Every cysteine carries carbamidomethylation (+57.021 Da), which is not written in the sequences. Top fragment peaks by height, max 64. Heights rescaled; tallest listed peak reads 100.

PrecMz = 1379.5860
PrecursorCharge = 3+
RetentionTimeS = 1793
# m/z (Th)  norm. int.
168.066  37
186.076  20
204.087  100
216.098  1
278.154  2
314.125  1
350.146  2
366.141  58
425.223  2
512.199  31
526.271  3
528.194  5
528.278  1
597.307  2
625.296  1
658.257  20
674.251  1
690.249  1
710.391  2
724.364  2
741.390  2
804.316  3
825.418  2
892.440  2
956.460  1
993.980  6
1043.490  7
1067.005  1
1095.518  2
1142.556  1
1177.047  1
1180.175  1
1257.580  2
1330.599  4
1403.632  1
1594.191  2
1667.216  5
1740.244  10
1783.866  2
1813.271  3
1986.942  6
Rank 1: ALSQQNVSMDLATFMK plus an N-glycan near 2353 Da; its composition is open - 90%
Measured neutral mass: 4135.736 Da
Peak annotations:
HexNAc-2H2O oxonium 168.066
HexNAc-H2O oxonium 186.076
HexNAc oxonium 204.087
internal SQ 216.098
y_2 278.154
HexHexNAc oxonium 366.141
y_3 425.223
y_4 526.271
Hex2HexNAc oxonium 528.194
b_5 528.278
y_5 597.307
b_6-NH3 625.296
y_6 710.391
b_7-NH3 724.364
b_7 741.390
y_7 825.418
Y0^2 892.440
y_8 956.460
Y1^2 993.980
y_9 1043.490
Y2^2 1095.518
y_10 1142.556
Y4^2 1257.580
Y0 1783.866
Y1 1986.942

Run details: The material is from Homo sapiens. Experimental condition: extract: anti-MSLN affinity-purified shed MSLN, trypsin digest; fraction: fraction 4. Proteins were proteolysed with trypsin. Spectra from Orbitrap Fusion.